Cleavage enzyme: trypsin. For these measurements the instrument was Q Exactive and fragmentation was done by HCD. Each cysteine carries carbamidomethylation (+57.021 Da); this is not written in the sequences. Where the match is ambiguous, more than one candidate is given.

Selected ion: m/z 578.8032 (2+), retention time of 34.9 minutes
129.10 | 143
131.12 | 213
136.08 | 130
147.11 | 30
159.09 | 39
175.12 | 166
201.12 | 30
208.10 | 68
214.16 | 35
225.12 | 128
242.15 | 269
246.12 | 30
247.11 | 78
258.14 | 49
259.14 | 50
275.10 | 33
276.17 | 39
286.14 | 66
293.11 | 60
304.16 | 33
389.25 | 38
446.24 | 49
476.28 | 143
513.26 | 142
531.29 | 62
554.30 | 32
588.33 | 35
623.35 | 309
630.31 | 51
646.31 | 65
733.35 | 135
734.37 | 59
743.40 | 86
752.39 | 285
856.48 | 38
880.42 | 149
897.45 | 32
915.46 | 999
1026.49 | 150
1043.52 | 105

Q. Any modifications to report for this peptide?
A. Nope.

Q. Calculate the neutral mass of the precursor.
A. Subtract 1.00728 from the m/z and multiply the result by 2: 1155.592 Da.

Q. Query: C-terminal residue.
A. Arginine [R].

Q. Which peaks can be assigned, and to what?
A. {"y7": 915.46, "y5": 623.35, "y6": 752.39, "b2": 242.15, "y1": 175.12, "y8-NH3": 1026.49, "y4": 476.28, "y8-H2O²⁺": 513.26, "imm. Y": 136.08, "b2-NH3": 225.12, "y8": 1043.52, "internal YE": 293.11, "y2-NH3": 259.14, "y2": 276.17, "y3": 389.25, "a2": 214.16, "internal YE-H2O": 275.10, "y7-H2O": 897.45, "internal SL": 201.12}

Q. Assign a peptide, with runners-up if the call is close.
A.
- IQYEFSLTR (99%)

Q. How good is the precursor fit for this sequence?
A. Theory gives m/z 578.8035; the error is then -0.5 ppm.

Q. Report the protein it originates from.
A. Thy-1 membrane glycoprotein (THY1, P04216), residues 48 to 56.

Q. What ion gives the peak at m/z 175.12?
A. Peak m/z 175.12 -> y1: the last residue (R), charge 1+.

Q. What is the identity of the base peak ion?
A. The ion y7 gives the peak at m/z 915.46; it corresponds to the last 7 residues (YEFSLTR), charge 1+.